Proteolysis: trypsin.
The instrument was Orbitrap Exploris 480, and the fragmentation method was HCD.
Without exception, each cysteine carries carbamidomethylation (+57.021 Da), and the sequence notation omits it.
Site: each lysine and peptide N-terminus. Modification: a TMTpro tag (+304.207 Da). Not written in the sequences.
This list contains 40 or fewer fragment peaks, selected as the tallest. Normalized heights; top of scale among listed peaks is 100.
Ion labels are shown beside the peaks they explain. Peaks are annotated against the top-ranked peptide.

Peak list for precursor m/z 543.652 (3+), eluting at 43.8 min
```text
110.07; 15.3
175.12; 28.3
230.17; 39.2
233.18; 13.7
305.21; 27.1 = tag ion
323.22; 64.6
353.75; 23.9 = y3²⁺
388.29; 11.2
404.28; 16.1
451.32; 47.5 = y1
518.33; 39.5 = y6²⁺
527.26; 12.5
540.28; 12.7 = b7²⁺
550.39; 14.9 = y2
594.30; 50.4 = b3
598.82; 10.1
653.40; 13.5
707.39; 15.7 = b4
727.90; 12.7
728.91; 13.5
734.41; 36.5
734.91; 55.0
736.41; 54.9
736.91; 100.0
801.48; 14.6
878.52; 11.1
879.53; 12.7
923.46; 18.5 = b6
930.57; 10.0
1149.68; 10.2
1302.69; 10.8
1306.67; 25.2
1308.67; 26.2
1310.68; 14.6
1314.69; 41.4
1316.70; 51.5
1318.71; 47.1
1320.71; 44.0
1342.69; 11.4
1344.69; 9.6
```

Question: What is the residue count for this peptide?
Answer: The peptide has 9 residues.

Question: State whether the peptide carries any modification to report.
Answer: No, none.

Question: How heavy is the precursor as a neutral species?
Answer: A neutral mass of 1627.934 Da follows from (m/z − 1.00728) × 3.

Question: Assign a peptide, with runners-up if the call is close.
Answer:
* SSDLTDRVK [firm, 99%]

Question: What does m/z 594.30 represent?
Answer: The ion b3 accounts for m/z 594.30: the first 3 residues (SSD), charge 1+.